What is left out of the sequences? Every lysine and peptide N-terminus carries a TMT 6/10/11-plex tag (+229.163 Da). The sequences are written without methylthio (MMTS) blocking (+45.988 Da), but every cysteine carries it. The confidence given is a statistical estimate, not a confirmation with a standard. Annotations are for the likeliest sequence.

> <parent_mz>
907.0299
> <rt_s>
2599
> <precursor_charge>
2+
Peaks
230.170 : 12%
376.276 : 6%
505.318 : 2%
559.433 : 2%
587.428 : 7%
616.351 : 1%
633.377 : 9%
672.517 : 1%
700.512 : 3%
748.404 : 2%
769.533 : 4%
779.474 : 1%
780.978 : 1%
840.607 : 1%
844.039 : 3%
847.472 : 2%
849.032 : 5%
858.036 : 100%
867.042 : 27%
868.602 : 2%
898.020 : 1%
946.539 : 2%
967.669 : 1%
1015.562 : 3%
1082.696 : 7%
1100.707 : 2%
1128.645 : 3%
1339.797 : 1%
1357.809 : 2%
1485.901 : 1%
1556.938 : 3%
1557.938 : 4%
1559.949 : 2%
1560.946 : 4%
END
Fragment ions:
y1 +K 376.276
y2 +E 505.318
y3 +Q 633.377
y4 +D 748.404
y5 +V 847.472
y6 +V 946.539
b1 +K 587.428
b2 +L 700.512
y3-17 616.351
y7-98 1015.562
y8-98 1128.645
b3-98 769.533
b4-98 868.602
b5-98 967.669
b6-98 1082.696
b8-98 1339.797
a1 559.433
a2 672.517
prec-98(2+) 858.036
prec-18(2+) 898.020
tag ion 230.170
Sequence: KLS[Phospho]VVDQEK, probability 0.99
Modified residues: phosphorylation on S3; Calculated mass: 1812.0367 Da; Precursor error: +4.7 ppm; Explained intensity: 75%; Backbone bonds with an ion: 8 of 8; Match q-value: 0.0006; Protein match: Beta-enolase (Eno3, P21550); Protein positions: 81-89; Organism: Mus musculus; Order taken from the database: none

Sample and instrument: The sample originates from Mus musculus. Experimental condition: strain: C57BL/6J; material: quadriceps muscle; extract: TiO2 phosphopeptide enrichment (acetyl-lysine flow-through); sex: male; mixed groups: young, aged, aged + Corylin, pooled reference. The digest was prepared with trypsin. Spectra from Orbitrap Fusion Lumos.